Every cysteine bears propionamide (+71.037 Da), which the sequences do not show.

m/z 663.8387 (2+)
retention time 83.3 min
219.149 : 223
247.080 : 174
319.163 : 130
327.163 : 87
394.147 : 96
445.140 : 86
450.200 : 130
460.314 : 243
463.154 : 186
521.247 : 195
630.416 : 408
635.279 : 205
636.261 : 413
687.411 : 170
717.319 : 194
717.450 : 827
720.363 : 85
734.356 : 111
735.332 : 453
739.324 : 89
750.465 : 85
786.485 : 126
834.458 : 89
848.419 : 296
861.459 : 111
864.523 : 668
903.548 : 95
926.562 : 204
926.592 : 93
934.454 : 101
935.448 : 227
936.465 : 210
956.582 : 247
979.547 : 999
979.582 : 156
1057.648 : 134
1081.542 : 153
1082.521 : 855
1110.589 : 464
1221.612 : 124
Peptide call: DTMDFSGLSLIK
Confidence: very strong
PTMs: none
Molecular formula: C58H95N13O20S
Monoisotopic mass: 1325.6537 Da
Matched intensity: 40%
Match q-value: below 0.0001
Source protein: Huntingtin-interacting protein 1-related protein (HIP1R, O75146)
Residues: 964-975
Organism: Homo sapiens
Neutral mass: 1325.663 Da
Residues whose order the peaks leave open: D1-T2, G7-L8, S9-K12
Peak identities:
219.149 : 223 unassigned
247.080 : 174 unassigned
319.163 : 130 unassigned
327.163 : 87 unassigned
394.147 : 96 int MDF
445.140 : 86 b4-H2O
450.200 : 130 unassigned
460.314 : 243 y4
463.154 : 186 b4
521.247 : 195 unassigned
630.416 : 408 y6
635.279 : 205 unassigned
636.261 : 413 unassigned
687.411 : 170 unassigned
717.319 : 194 unassigned
717.450 : 827 y7
720.363 : 85 unassigned
734.356 : 111 unassigned
735.332 : 453 unassigned
739.324 : 89 unassigned
750.465 : 85 unassigned
786.485 : 126 unassigned
834.458 : 89 unassigned
848.419 : 296 unassigned
861.459 : 111 unassigned
864.523 : 668 y8
903.548 : 95 unassigned
926.562 : 204 unassigned
926.592 : 93 unassigned
934.454 : 101 unassigned
935.448 : 227 unassigned
936.465 : 210 unassigned
956.582 : 247 unassigned
979.547 : 999 y9
979.582 : 156 unassigned
1057.648 : 134 unassigned
1081.542 : 153 unassigned
1082.521 : 855 unassigned
1110.589 : 464 y10
1221.612 : 124 unassigned

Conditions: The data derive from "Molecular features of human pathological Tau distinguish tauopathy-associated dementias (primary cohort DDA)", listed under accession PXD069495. Organism: Homo sapiens. For digestion, trypsin was used. Note that the instrument was timsTOF Pro.